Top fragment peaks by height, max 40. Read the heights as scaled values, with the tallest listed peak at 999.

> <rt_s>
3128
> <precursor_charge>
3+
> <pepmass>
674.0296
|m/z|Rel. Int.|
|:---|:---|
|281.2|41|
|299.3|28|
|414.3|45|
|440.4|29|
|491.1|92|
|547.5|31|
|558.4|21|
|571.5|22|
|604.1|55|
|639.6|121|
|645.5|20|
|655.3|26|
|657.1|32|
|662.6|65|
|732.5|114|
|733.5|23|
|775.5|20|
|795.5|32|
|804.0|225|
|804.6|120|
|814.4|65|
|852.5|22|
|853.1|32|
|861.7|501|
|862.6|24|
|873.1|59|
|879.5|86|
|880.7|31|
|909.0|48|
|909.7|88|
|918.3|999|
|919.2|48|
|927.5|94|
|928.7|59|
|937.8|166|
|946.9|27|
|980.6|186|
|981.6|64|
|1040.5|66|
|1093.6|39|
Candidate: GKLDGNNDLITFSQKLEK [99%]
Modified residues: none | Elemental formula: C88H146N24O30 | Error: +1.6 ppm | Intensity explained: 82% | Bond coverage: 11 of 17 | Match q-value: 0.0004 | Residues the ladder does not order: G1-K2, G5-D8, Q14-L16
Peak labels: 918.3 y16^2; 861.7 y15^2; 804.0 y14^2; 980.6 y8; 937.8 b17^2; 732.5 y6; 927.5 b9; 491.1 y8^2; 879.5 y7; 1040.5 b10; 814.4 b8; 981.6 y8 isotope; 873.1 b16^2; 604.1 y10^2; 909.0 y16-H2O^2; 414.3 b4; 281.2 b3-H2O; 1093.6 y9; 880.7 y7 isotope; 547.5 y9^2; 440.4 y7^2; 299.3 b3; 733.5 y6 isotope; 571.5 b11^2; 852.5 y15-H2O^2; 645.5 y5

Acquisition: The sample comes from Magallana gigas. Experimental condition: material: gill mitochondria. The protein sample was treated with trypsin for digestion. Fragmentation was carried out by CID. Fragments were measured at unit resolution, so match them within 0.5 m/z.